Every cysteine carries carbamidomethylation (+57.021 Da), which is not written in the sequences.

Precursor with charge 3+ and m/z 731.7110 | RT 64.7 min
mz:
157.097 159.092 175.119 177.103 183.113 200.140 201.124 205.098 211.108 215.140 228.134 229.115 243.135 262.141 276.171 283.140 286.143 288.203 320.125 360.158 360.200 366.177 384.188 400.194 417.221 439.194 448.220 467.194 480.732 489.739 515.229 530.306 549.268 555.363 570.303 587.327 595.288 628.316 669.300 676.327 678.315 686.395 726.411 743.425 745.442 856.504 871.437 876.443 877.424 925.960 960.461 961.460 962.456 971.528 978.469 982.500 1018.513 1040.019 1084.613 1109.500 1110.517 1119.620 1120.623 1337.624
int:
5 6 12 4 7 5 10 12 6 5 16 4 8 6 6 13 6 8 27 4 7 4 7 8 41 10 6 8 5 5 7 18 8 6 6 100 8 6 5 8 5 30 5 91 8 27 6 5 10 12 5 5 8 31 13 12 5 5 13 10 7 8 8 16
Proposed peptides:
#1 FGDFKPGQTMLDIGVGIGGGAR (99%)
Mods: none
Formula: C97H153N27O29S
Precursor error: +2.9 ppm
Bonds covered: 15 of 21
Observed mass: 2192.111 Da
Explained peaks: 157.097 -> GV internal, 175.119 -> y1, 177.103 -> a2, 205.098 -> b2, 276.171 -> FK internal, 283.140 -> PGQ internal, 286.143 -> DIG internal, 320.125 -> b3, 360.158 -> MLD internal, 360.200 -> y4, 366.177 -> b7-18(2+), 384.188 -> PGQT internal, 400.194 -> y5-17, 417.221 -> y5, 467.194 -> b4, 480.732 -> b9-18(2+), 489.739 -> b9(2+), 515.229 -> PGQTM internal, 530.306 -> y6, 570.303 -> y7-17, 587.327 -> y7, 595.288 -> b5, 628.316 -> PGQTML internal, 686.395 -> y8, 856.504 -> y10, 877.424 -> b8, 960.461 -> b9-18, 961.460 -> b9-18 13C, 971.528 -> y11, 978.469 -> b9, 1084.613 -> y12, 1109.500 -> b10, 1337.624 -> b12
Further peaks fit a co-eluting peptide: LNLSTRPEGFLGNIETWDK (3+), giving 228.134 -> b2, 262.141 -> y2, 448.220 -> y3, 549.268 -> y4, 678.315 -> y5, 962.456 -> y8

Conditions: Proteins were subjected to digestion with trypsin. Fragmented using HCD.